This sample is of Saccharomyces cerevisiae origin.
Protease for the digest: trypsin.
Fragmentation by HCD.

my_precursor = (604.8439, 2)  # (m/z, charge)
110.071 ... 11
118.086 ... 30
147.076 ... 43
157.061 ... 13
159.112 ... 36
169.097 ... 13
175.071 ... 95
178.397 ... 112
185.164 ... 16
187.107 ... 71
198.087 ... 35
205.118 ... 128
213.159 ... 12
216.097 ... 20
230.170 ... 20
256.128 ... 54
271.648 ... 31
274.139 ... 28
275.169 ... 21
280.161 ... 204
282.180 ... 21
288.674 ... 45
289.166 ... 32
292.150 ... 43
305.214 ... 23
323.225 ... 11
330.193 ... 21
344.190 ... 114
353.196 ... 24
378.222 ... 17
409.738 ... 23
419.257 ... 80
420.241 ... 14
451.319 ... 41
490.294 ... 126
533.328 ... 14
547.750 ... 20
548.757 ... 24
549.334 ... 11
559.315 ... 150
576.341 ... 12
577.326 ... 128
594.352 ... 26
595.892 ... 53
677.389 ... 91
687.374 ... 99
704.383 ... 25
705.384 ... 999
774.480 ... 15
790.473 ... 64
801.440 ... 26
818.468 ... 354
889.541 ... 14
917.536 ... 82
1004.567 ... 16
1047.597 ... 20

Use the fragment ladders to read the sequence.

The precursor is at m/z 604.8439, its charge is 2+, and its neutral mass is 1207.673 Da.

Start at 19.018 (water plus a proton) and follow the y series from the C-terminus:
y1 118.086: +99.068 = V
y2 205.118: +87.032 = S
y3 292.150: +87.032 = S
Between the last y ion and the whole peptide (MH+): 916.53 = a stretch of undetermined residues

Reading from the N-terminal end, the b series starts at a proton (1.007):
b1 419.257: +418.250 = N with the terminal +304.21
b2 490.294: +71.037 = A
b3 577.326: +87.032 = S
b4 705.384: +128.058 = Q
b5 818.468: +113.084 = L/I
b6 917.536: +99.068 = V
b7 1004.567: +87.031 = S
From the last b ion to the whole peptide (MH+, less water): 186.10 = a mass that would fit S + V

The peptide comes out as (+304.21)-NASQIVSSV, calculated mass 1207.673 Da. The ladders do not distinguish L from I.

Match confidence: 0.99
Annotated peaks:
  705.384 b4
  818.468 b5
  559.315 b3-18
  205.118 y2
  577.326 b3
  490.294 b2
  687.374 b4-18
  175.071 int. SS
  677.389 a4
  917.536 b6
  419.257 b1
  187.107 y2-18
  790.473 a5
  147.076 int. SS-28
  292.150 y3
  198.087 int. SQ-18
  118.086 y1
  274.139 y3-18
  801.440 b5-17
  305.214 intact tag
  216.097 int. SQ
  185.164 int. IV-28
  1004.567 b7
  889.541 a6
  157.061 int. SS-18
  213.159 int. IV
  549.334 a3